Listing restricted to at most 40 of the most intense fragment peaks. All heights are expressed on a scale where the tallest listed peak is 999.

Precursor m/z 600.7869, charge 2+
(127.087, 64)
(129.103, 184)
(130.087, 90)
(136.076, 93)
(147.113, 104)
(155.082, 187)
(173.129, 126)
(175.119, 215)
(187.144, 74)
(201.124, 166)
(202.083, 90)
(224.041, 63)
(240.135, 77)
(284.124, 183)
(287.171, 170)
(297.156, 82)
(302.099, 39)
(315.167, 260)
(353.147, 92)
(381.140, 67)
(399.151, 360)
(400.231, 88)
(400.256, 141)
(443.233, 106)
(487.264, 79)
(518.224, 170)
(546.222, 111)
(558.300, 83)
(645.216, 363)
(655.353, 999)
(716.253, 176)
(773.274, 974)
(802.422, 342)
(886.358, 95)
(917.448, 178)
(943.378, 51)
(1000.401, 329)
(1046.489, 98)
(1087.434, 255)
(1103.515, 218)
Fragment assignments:
175.119,y1 +R
400.231,y3 +PQ
487.264,y4 +S
558.300,y5 +A
655.353,y6 +P
802.422,y7 +F
917.448,y8 +D
1046.489,y9 +E
1103.515,y10 +G
155.082,b2 +PG
284.124,b3 +E
399.151,b4 +D
546.222,b5 +F
381.140,b4-H2O
127.087,a2
518.224,a5
302.099,internal GED
Ranked matches:
- PGEDFPASPQR - almost certain
Mods: none
Chemical formula: C52H77N15O18
Precursor mass error: +1.8 ppm
Intensity explained: 46%
Bond coverage: 9 of 10
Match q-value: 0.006
Protein: Cytoplasmic dynein 1 light intermediate chain 1 (DYNC1LI1, Q9Y6G9)
Protein positions: 200-210
Taxon: Homo sapiens
Residues whose order the peaks leave open: P9-Q10

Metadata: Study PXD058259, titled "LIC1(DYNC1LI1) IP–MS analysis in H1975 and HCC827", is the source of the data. The analysed material came from Homo sapiens. Proteins were proteolysed with trypsin. Tandem mass spectra were obtained by HCD.